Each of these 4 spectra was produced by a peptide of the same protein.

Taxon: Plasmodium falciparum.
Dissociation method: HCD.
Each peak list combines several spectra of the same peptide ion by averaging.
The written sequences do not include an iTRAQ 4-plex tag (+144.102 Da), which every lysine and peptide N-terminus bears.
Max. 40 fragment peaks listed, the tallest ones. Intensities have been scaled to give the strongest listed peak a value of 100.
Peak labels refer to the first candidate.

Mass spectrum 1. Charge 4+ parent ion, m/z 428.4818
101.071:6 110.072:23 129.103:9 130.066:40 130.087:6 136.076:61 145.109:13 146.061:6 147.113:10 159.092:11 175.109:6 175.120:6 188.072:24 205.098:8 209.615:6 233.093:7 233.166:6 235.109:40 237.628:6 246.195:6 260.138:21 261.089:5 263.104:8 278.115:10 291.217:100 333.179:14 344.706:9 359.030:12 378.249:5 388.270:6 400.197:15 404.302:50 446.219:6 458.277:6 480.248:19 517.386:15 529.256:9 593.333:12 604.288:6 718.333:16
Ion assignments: y1 +K = 291.217, y2 +L = 404.302, y3 +L = 517.386, b1 +D = 260.138, b2 +W = 446.219, b4 +TG = 604.288, b5 +N = 718.333, b3-H2O = 529.256, int(NY) = 278.115, Imm-Q = 101.071, Imm-Y = 136.076, Imm-W = 159.092, cleaved tag = 145.109
Candidate peptides:
1) DWTGNYNAQLLK 0.99

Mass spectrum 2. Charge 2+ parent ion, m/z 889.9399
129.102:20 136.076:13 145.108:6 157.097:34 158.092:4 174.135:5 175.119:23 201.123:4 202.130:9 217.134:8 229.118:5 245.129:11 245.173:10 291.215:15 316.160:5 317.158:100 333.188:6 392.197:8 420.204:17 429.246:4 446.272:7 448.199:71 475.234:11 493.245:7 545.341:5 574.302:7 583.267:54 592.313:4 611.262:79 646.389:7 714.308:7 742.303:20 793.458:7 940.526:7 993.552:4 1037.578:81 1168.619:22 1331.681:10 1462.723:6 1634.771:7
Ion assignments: y1 +R = 175.119, y3 +GT = 333.188, y4 +L = 446.272, y5 +V = 545.341, y6 +T = 646.389, y7 +F = 793.458, y8 +F = 940.526, y9 +P = 1037.578, y10 +M = 1168.619, y11 +Y = 1331.681, y12 +M = 1462.723, b1 +G = 202.130, b2 +D = 317.158, b3 +M = 448.199, b4 +Y = 611.262, b5 +M = 742.303, y1-NH3 = 158.092, y3-NH3 = 316.160, y4-NH3 = 429.246, a1 = 174.135, a3 = 420.204, a4 = 583.267, a5 = 714.308, int(TV) = 201.123, int(PF-CO) = 217.134, int(PF) = 245.129, int(PFF) = 392.197, int(PFFT) = 493.245, int(PFFTV) = 592.313, Imm-Y = 136.076, cleaved tag = 145.108
Candidate peptides:
1) GDMYMPFFTVLGTR 0.99

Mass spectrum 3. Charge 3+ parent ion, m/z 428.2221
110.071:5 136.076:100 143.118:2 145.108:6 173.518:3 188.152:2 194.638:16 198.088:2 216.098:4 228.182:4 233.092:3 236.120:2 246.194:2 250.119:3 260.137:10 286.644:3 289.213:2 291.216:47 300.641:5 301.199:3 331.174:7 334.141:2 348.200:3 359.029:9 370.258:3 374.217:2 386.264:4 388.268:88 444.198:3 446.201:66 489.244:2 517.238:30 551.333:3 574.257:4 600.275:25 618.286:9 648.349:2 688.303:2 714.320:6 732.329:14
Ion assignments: y1 +K = 291.216, y2 +P = 388.268, y2++ = 194.638, y3 +Y = 551.333, b1 +D = 260.137, b2 +A = 331.174, b3 +D = 446.201, b4 +A = 517.238, b5 +T = 618.286, b6 +N = 732.329, y2-H2O = 370.258, y4-NH3 = 648.349, b5-H2O = 600.275, b6-H2O = 714.320, a4 = 489.244, int(TN-H2O) = 198.088, int(TN) = 216.098, Imm-Y = 136.076, cleaved tag = 145.108
Candidate peptides:
1) DADATNYPK 0.99

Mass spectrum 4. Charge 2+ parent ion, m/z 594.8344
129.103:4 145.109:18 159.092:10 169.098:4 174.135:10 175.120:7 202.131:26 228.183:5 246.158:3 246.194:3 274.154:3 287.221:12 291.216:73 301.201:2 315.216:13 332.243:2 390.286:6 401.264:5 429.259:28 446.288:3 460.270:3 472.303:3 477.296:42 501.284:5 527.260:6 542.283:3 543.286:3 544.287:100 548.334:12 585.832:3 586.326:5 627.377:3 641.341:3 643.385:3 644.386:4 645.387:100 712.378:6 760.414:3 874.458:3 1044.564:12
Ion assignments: y1 +K = 291.216, y2 +W = 477.296, y3 +A = 548.334, y4 +P = 645.387, y5 +D = 760.414, y6 +N = 874.458, b1 +G = 202.131, b2 +L = 315.216, b3 +N = 429.259, b4 +D = 544.287, b5 +P = 641.341, b6 +A = 712.378, y2-NH3 = 460.270, y4-H2O = 627.377, b4-NH3 = 527.260, a1 = 174.135, a2 = 287.221, a3 = 401.264, parent-H2O++ = 585.832, parent-NH3++ = 586.326, int(PA) = 169.098, Imm-W = 159.092, cleaved tag = 145.109
Candidate peptides:
1) GLNDPAWK 0.99

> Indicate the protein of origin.
Glideosome-associated protein 50 (GAP50, Q8I2X3).

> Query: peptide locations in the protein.
GLNDPAWK (74-81), GDMYMPFFTVLGTR (93-106), DWTGNYNAQLLK (107-118), DADATNYPK (135-143).

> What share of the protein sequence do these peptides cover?
11% of the protein: 43 of 396 residues.